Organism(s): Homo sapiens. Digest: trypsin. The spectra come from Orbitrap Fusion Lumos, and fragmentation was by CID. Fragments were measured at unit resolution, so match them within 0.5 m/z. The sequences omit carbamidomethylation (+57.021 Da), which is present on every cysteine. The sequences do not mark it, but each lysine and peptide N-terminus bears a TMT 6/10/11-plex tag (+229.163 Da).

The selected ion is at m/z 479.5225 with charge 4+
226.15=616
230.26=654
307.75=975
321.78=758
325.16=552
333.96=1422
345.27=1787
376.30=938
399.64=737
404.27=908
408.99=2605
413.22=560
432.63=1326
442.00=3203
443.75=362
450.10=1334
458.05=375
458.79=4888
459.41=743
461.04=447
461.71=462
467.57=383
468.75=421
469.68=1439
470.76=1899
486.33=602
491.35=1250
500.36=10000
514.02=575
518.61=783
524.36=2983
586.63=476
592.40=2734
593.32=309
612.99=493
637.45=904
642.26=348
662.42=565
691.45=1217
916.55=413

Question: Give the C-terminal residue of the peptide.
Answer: K, lysine.

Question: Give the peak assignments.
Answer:
376.30,y(1) +K
491.35,y(2) +D
592.40,y(3) +T
691.45,y(4) +V
916.55,y(6) +PQ
458.79,y(6)^2+
637.45,y(7)^2+ +K
524.36,y(9)^3+ +CH
345.27,b(1) +D
642.26,b(3) +CH
321.78,b(3)^2+
500.36,b(4)^2+ +K
612.99,b(6)^2+ +PQ
408.99,b(6)^3+
662.42,b(7)^2+ +V
442.00,b(7)^3+
593.32,y(3) 13C

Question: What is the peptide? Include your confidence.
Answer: {"DCHKPQVTDK": "99%"}